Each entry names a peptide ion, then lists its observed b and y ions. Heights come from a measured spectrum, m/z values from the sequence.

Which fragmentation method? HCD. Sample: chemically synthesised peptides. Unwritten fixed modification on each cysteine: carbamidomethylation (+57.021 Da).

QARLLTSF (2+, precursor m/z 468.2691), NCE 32
166.086 : 100 [y1],
235.148 : 1 [b4++],
253.118 : 36 [y2],
291.690 : 1 [b5++],
356.204 : 5 [b3],
385.730 : 3 [b7++],
469.288 : 7 [b4],
582.372 : 18 [b5],
683.420 : 22 [b6],
736.435 : 8 [y6],
770.452 : 24 [b7],
807.472 : 5 [y7]

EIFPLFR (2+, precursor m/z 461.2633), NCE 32
175.119 : 10 [y1],
243.134 : 12 [b2],
266.666 : 41 [y4++],
322.187 : 12 [y2],
340.200 : 4 [y5++],
435.271 : 20 [y3],
532.324 : 100 [y4],
679.393 : 49 [y5]

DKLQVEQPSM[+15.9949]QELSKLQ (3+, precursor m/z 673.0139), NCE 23
147.076 : 26 [y1],
244.129 : 9 [b2],
260.160 : 13 [y2],
357.213 : 4 [b3],
388.255 : 12 [y3],
421.224 : 5 [b7++],
423.240 : 7 [y7++],
469.751 : 2 [b8++],
475.287 : 28 [y4],
485.272 : 17 [b4],
496.758 : 17 [y8++],
513.267 : 4 [b9++],
540.274 : 2 [y9++],
584.340 : 29 [b5],
586.784 : 6 [b10++],
588.372 : 41 [y5],
588.800 : 100 [y10++],
650.814 : 6 [b11++],
652.829 : 17 [y11++],
713.383 : 22 [b6],
715.335 : 15 [b12++],
766.885 : 7 [y13++],
771.877 : 4 [b13++],
815.393 : 3 [b14++],
830.914 : 2 [y14++],
841.441 : 45 [b7],
845.473 : 18 [y7],
879.441 : 3 [b15++],
887.456 : 3 [y15++],
935.983 : 11 [b16++],
938.494 : 1 [b8],
992.508 : 8 [y8],
1025.526 : 6 [b9],
1079.540 : 3 [y9],
1172.562 : 4 [b10],
1176.593 : 4 [y10]

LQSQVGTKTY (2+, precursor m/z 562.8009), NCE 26
182.081 : 6 [y1],
242.150 : 54 [b2],
283.129 : 13 [y2],
329.182 : 7 [b3],
411.224 : 9 [y3],
442.230 : 2 [y8++],
457.241 : 6 [b4],
472.264 : 9 [b9++],
506.259 : 7 [y9++],
512.271 : 3 [y4],
556.309 : 9 [b5],
569.293 : 32 [y5],
668.361 : 19 [y6],
714.378 : 3 [b7],
796.420 : 7 [y7],
842.473 : 5 [b8],
883.452 : 100 [y8],
943.521 : 6 [b9],
1011.511 : 6 [y9]

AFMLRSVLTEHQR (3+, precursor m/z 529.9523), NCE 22
175.119 : 5 [y1],
219.113 : 20 [b2],
220.622 : 7 [y3++],
285.143 : 2 [y4++],
303.178 : 7 [y2],
335.667 : 15 [y5++],
350.153 : 2 [b3],
392.209 : 12 [y6++],
403.223 : 7 [b7++],
440.236 : 15 [y3],
459.765 : 10 [b8++],
510.289 : 5 [b9++],
563.310 : 5 [y9++],
569.279 : 12 [y4],
619.852 : 24 [y10++],
643.340 : 10 [b11++],
670.327 : 29 [y5],
685.372 : 100 [y11++],
707.369 : 2 [b12++],
758.906 : 10 [y12++],
783.411 : 12 [y6],
805.439 : 15 [b7],
918.523 : 7 [b8],
1148.613 : 5 [b10]